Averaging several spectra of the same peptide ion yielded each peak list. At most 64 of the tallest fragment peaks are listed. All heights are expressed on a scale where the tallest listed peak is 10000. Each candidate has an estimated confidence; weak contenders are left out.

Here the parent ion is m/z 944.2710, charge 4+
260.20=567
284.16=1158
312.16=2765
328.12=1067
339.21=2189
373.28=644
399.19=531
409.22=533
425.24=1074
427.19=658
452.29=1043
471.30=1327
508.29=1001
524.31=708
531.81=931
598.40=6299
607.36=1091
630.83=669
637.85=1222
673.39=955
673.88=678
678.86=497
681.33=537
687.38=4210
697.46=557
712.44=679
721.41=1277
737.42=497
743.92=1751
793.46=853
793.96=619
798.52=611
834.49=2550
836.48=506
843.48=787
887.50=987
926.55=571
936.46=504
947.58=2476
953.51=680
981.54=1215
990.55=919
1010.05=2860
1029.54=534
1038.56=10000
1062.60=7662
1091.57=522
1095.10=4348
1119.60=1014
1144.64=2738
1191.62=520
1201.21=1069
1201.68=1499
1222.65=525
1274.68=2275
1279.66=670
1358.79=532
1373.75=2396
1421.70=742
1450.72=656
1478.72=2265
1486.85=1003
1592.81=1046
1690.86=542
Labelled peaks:
260.20 y2 +IK
373.28 y3 +L
598.40 y5 +PQ
697.46 y6 +V
798.52 y7 +T
887.50 y15++
981.54 y17++ +GM
1010.05 y18++ +G
1038.56 y19++ +G
1095.10 y20++ +L
1144.64 y21++ +V
409.22 b4
508.29 b5 +V
607.36 b6 +V
721.41 b7 +N
834.49 b8 +I
947.58 b9 +L
1062.60 b10 +D
531.81 b10++
1274.68 b12 +PD
637.85 b12++
1373.75 b13 +V
687.38 b13++
1486.85 b14 +I
743.92 b14++
793.46 b15++ +V
1029.54 y19-H2O++
678.86 b13-NH3++
312.16 int. PDV
328.12 int. DPD
339.21 int. PQL
425.24 int. PDVI
427.19 int. DPDV
452.29 int. PQLI
524.31 int. PDVIV
793.96 b15++ isotope
What it could be:
- SLAHVVNILDPDVIVLGGGMSNVDRLYQTVPQLIK (99%)
Modified residues: none
Matched intensity: 76%
Stretches of unproven order: S1-H4, P11-D12, G19-M20, S21-Q28, P31-Q32, I34-K35

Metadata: The sample was prepared from Escherichia coli. For these spectra the fragmentation method was HCD.